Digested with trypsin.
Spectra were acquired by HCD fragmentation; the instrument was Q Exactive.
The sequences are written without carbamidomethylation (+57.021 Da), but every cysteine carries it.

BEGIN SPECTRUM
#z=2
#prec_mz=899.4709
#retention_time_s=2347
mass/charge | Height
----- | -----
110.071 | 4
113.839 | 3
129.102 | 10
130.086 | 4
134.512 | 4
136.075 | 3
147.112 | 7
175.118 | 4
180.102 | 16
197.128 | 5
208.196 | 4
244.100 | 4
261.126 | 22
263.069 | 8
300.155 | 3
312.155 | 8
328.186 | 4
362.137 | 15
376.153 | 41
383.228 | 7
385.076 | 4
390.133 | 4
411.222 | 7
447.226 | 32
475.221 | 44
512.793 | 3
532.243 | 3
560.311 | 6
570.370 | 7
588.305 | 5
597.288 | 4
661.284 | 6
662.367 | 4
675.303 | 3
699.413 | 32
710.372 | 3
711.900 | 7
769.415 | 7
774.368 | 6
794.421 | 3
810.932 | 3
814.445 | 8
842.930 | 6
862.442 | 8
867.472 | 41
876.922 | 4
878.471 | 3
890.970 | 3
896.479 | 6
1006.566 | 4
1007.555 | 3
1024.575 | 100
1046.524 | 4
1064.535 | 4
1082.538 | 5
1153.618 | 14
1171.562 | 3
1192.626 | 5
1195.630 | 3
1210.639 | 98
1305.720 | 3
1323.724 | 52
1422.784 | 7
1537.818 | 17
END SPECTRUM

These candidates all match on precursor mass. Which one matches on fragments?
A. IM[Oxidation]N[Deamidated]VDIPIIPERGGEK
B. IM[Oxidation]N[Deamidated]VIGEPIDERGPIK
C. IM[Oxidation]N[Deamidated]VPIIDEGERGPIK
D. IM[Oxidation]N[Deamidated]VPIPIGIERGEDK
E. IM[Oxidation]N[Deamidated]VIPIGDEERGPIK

Final answer: B, IM[Oxidation]N[Deamidated]VIGEPIDERGPIK. b and y ions matched in the spectrum: 11 for A, 20 for B, 13 for C, 11 for D and 15 for E.

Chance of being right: 0.99
Identified fragments: {"y1-H2O": 129.102, "y1-NH3": 130.086, "y1": 147.112, "b2-CH4SO": 197.128, "b2": 261.126, "M[Oxidation]N[Deamidated] internal": 263.069, "IGE internal": 300.155, "b3-CH4SO": 312.155, "N[Deamidated]VI internal": 328.186, "M[Oxidation]N[Deamidated]V internal": 362.137, "b3": 376.153, "b4-CH4SO": 411.222, "a4": 447.226, "b4": 475.221, "y9++": 512.793, "a5": 560.311, "y5": 570.370, "b5": 588.305, "y12++": 662.367, "y6": 699.413, "b7-CH4SO": 710.372, "y13++": 711.900, "y14++": 769.415, "b7": 774.368, "y15-CH4SO++": 810.932, "y7": 814.445, "y15++": 842.930, "precursor-CH4SO++": 867.472, "y9-H2O": 1006.566, "y9-NH3": 1007.555, "y9": 1024.575, "y10": 1153.618, "y11-H2O": 1192.626, "y11": 1210.639, "y12-H2O": 1305.720, "y12": 1323.724, "y13": 1422.784, "y14": 1537.818}